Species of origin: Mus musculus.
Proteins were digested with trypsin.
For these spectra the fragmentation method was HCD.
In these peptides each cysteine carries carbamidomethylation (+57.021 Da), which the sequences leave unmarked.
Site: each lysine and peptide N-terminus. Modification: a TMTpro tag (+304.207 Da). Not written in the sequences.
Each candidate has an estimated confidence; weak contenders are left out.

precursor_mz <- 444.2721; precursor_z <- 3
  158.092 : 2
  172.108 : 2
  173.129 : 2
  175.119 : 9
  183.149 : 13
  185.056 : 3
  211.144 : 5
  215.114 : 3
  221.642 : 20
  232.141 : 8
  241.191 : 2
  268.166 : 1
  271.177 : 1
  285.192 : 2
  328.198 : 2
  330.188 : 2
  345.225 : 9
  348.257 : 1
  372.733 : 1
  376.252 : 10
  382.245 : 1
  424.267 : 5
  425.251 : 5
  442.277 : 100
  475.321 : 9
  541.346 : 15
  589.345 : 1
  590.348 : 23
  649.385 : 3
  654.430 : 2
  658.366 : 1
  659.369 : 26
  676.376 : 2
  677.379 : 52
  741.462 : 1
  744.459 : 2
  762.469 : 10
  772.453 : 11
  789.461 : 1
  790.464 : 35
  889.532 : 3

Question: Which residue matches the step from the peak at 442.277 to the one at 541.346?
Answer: The gap equals 99.069 and corresponds to valine (V), which has a residue mass of 99.068.

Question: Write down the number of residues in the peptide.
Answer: The peptide has 10 residues.

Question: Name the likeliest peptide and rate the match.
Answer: AVDSLVPIGR - 99%

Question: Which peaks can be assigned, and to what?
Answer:
y1	175.119
y2	232.141
y3	345.225
y4	442.277
y4^2	221.642
y5	541.346
y5^2	271.177
y6	654.430
y7	741.462
b1	376.252
b2	475.321
b3	590.348
b4	677.379
b5	790.464
b6	889.532
y1-17	158.092
y2-17	215.114
y3-17	328.198
y4-18	424.267
y4-17	425.251
b4-18	659.369
b5-18	772.453
a1	348.257
a4	649.385
a5	762.469
internal PI-28	183.149
internal PI	211.144
internal PIG	268.166